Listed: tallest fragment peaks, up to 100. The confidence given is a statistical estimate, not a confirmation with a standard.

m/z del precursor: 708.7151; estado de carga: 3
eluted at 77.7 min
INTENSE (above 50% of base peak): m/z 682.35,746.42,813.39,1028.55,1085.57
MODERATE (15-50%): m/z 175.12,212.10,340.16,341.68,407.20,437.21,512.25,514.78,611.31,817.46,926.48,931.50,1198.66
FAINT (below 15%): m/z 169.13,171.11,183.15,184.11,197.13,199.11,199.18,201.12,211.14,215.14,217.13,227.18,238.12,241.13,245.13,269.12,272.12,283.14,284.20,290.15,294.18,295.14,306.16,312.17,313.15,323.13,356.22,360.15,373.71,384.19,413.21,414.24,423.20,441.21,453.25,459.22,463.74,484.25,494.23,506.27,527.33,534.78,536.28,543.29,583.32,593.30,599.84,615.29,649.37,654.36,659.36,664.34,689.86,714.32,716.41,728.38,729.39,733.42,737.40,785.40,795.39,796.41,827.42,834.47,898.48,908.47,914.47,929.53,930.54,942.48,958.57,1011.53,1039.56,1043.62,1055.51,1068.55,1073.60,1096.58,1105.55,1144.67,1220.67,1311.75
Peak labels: y_1 +R at 175.12, y_2 +D at 290.15, y_3 +F at 437.21, y_4 +V at 536.28, y_5 +L at 649.37, y_6 +P at 746.42, y_6^2 at 373.71, y_7 +A at 817.46, y_8 +N at 931.50, y_9 +P at 1028.55, y_9^2 at 514.78, y_10 +G at 1085.57, y_10^2 at 543.29, y_11 +I at 1198.66, y_11^2 at 599.84, y_12 +L at 1311.75, b_2 +PT at 199.11, b_4 +GG at 313.15, b_5 +A at 384.19, b_6 +G at 441.21, b_7 +A at 512.25, b_8 +V at 611.31, b_9 +A at 682.35, b_10 +M at 813.39, b_11 +L at 926.48, b_12 +I at 1039.56, b_13 +G at 1096.58, y_6-17 at 729.39, y_8-17 at 914.47, y_9-17 at 1011.53, y_9-17^2 at 506.27, y_10-17 at 1068.55, y_10-17^2 at 534.78, b_3-18 at 238.12, b_4-18 at 295.14, b_6-18 at 423.20, b_7-18 at 494.23, b_8-18 at 593.30, b_9-18 at 664.34, b_10-18 at 795.39, b_11-18 at 908.47, a_2 at 171.11, a_6 at 413.21, a_7 at 484.25, a_8 at 583.32, a_9 at 654.36, a_10 at 785.40, a_11 at 898.48, internal-PL-28 at 183.15, internal-PN-28 at 184.11, internal-LI-28 at 199.18, internal-PL at 211.14, internal-PN at 212.10, internal-ML-28 at 217.13, internal-LI at 227.18, internal-ML at 245.13, internal-GPN at 269.12, internal-PNA at 283.14, internal-LIG at 284.20, internal-GPNA at 340.16
Top hit: PTGGAGAVAMLIGPNAPLVFDR
Conf.: almost certain
PTMs: none
Precursor mass error: +1.8 ppm
Matched intensity: 79%
Cleavages seen: 19 of 21
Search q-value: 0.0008
From protein: Hydroxymethylglutaryl-CoA synthase (PSYICH_LOCUS77, A0A9P0G6E1)
Stretches of unproven order: P1-T2

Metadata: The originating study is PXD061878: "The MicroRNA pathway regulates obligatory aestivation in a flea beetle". Taxon: Psylliodes chrysocephalus. Sample details: material: whole body, adult females (pool of 4). Enzymatic digestion was performed using trypsin. Setup: Q Exactive, HCD.